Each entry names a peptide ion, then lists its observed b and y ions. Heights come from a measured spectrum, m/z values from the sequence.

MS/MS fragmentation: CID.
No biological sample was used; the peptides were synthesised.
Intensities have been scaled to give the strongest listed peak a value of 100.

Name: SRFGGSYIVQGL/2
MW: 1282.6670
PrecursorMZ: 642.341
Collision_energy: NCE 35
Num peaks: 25
189.123 4 y2
244.140 3 b2
296.646 1 b6(2+)
317.182 28 y3
391.209 4 b3
416.250 30 y4
434.719 13 b8(2+)
448.230 4 b4
484.253 45 b9(2+)
505.252 6 b5
529.334 14 y5
548.283 69 b10(2+)
576.793 100 b11(2+)
592.284 7 b6
598.825 7 y11(2+)
692.398 3 y6
755.347 17 b7
779.430 3 y7
836.451 2 y8
868.431 70 b8
893.473 4 y9
967.500 85 b9
1040.541 6 y10
1095.558 17 b10
1152.580 4 b11

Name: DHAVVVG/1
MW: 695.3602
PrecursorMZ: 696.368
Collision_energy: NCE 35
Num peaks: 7
253.093 5 b2
324.130 16 b3
423.199 35 b4
444.282 1 y5
522.267 74 b5
581.341 2 y6
621.336 100 b6

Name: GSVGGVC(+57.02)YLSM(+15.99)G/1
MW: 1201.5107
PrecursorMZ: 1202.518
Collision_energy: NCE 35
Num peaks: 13
423.191 6 y4
586.254 13 y5
617.271 13 b7
746.285 51 y6
780.334 23 b8
845.353 13 y7
893.419 36 b9
902.375 13 y8
959.396 90 y9
980.451 19 b10
1058.464 51 y10
1127.486 100 b11
1145.497 12 y11